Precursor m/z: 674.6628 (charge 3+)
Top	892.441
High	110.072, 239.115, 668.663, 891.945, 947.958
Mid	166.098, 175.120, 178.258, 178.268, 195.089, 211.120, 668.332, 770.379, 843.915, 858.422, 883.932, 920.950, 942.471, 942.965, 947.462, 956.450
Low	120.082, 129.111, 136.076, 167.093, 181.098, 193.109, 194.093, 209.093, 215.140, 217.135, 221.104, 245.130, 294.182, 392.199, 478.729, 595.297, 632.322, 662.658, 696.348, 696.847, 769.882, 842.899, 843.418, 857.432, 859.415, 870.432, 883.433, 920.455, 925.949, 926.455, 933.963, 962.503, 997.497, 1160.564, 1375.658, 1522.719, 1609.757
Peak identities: 175.120 y(1) | 632.322 y(4) | 858.422 y(6) | 696.847 y(10)²⁺ | 770.379 y(11)²⁺ | 843.915 y(12)²⁺ | 892.441 y(13)²⁺ | 595.297 y(13)³⁺ | 942.965 y(14)²⁺ | 239.115 b(2) | 997.497 y(7)-NH3 | 1160.564 y(8)-NH3 | 1375.658 y(10)-NH3 | 1522.719 y(11)-NH3 | 883.433 y(13)-H2O²⁺ | 883.932 y(13)-NH3²⁺ | 933.963 y(14)-H2O²⁺ | 221.104 b(2)-H2O | 211.120 a(2) | 668.663 precursor-H2O³⁺ | 217.135 internal-PF-CO | 245.130 internal-PF | 392.199 internal-PFF | 110.072 immonium H | 120.082 immonium F | 136.076 immonium Y
Candidate: HTPFFTNYRPQ[Deamidated]FYFR
Est. probability: 90%
Modifications: deamidation on Q11
Mass error: +4.0 ppm
Share of listed intensity explained: 62%
Cleavages seen: 8 of 14
Precursor neutral mass: 2020.967 Da

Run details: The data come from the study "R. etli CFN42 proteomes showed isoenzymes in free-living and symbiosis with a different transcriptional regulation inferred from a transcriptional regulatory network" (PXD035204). Sampled organism(s): Rhizobium etli CFN 42. Sample conditions: strain: CFN42; material: bacteroids from root nodules; setting: symbiosis with Phaseolus vulgaris; time: 18 days post-inoculation. For digestion, trypsin was used. The peptide ions were fragmented by HCD; the mass spectrometer was LTQ.